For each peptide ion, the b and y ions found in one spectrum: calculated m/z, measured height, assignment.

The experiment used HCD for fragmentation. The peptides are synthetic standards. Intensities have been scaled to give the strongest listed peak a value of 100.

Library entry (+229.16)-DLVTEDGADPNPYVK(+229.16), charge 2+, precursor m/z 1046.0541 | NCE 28
345.197, 22 b1+
376.276, 34 y1+
458.281, 14 b2+
475.344, 10 y2+
557.350, 22 b3+
658.397, 7 b4+
735.460, 29 y4+
787.440, 12 b5+
902.467, 39 b6+
946.556, 100 y6+
959.488, 2 b7+
1030.525, 8 b8+
1061.583, 7 y7+
1145.552, 73 b9+
1189.641, 17 y9+
1304.668, 3 y10+
1356.648, 7 b11+
1534.759, 3 y12+

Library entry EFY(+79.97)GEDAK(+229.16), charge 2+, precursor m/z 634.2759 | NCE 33
277.118, 12 b2+
376.276, 63 y1+
447.313, 77 y2+
496.220, 2 y6++
520.148, 4 b3+
562.340, 100 y3+
569.755, 10 y7++
577.169, 3 b4+
691.382, 24 y4+
706.212, 1 b5+
748.404, 72 y5+
991.434, 26 y6+

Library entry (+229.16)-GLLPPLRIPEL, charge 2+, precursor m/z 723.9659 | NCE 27
287.192, 6 b1+
358.197, 24 y3+
400.276, 32 b2+
467.790, 3 y8++
471.281, 3 y4+
488.829, 24 b7++
513.360, 100 b3+
545.371, 36 b8++
593.897, 3 b9++
610.413, 5 b4+
658.419, 43 b10++
837.519, 5 y7+
934.572, 73 y8+
1089.735, 3 b8+
1160.740, 3 y10+

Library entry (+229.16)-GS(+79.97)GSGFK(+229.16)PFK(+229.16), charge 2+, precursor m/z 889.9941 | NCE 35
287.192, 16 b1+
376.276, 54 y1+
454.190, 5 b2+
523.344, 6 y2+
562.865, 3 y5++
591.376, 6 y6++
620.397, 100 y3+
634.892, 5 y7++
663.403, 26 y8++
977.655, 15 y4+
1159.591, 5 b7+
1181.745, 9 y6+
1325.798, 13 y8+

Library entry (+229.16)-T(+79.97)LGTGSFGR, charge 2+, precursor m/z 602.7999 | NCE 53
175.119, 100 y1+
232.140, 22 y2+
341.169, 2 y7++
379.209, 18 y3+
411.184, 6 b1+
466.241, 12 y4+
523.262, 19 y5+
524.268, 5 b2+
581.290, 2 b3+
624.310, 6 y6+
681.331, 18 y7+
682.337, 5 b4+
794.416, 5 y8+

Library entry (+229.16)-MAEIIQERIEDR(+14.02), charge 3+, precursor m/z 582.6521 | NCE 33
189.135, 100 y1+
304.162, 60 y2+
351.698, 24 y5++
361.211, 10 b1+
416.220, 4 y6++
432.248, 6 b2+
433.204, 8 y3+
480.249, 3 y7++
536.791, 3 y8++
546.288, 14 y4+
561.290, 46 b3+
593.333, 39 y9++
600.834, 17 b8++
657.376, 4 b9++
657.854, 7 y10++
674.374, 49 b4+
693.373, 18 y11++
721.897, 48 b10++
779.411, 76 b11++
787.459, 15 b5+
915.517, 3 b6+
1044.560, 3 b7+

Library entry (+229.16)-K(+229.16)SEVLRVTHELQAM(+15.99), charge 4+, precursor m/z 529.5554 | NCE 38
166.053, 43 y1+
237.090, 17 y2+
294.218, 3 b1++
337.734, 1 b2++
391.257, 2 b6+++
402.255, 5 b3++
451.789, 3 b4++
457.962, 3 b8+++
503.649, 35 b9+++
508.331, 2 b5++
546.663, 100 b10+++
584.357, 33 b11+++
586.382, 2 b6++
627.044, 18 b12+++
650.723, 2 b13+++
686.440, 3 b8++
754.969, 5 b9++
819.491, 14 b10++
876.033, 4 b11++

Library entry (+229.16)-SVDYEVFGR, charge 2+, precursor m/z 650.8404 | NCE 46
175.119, 36 y1+
232.140, 10 y2+
304.164, 1 y5++
317.202, 27 b1+
379.209, 9 y3+
416.271, 11 b2+
478.277, 16 y4+
531.298, 100 b3+
607.320, 3 y5+
694.361, 28 b4+
770.383, 27 y6+
823.404, 32 b5+
885.410, 3 y7+
922.472, 2 b6+
984.479, 1 y8+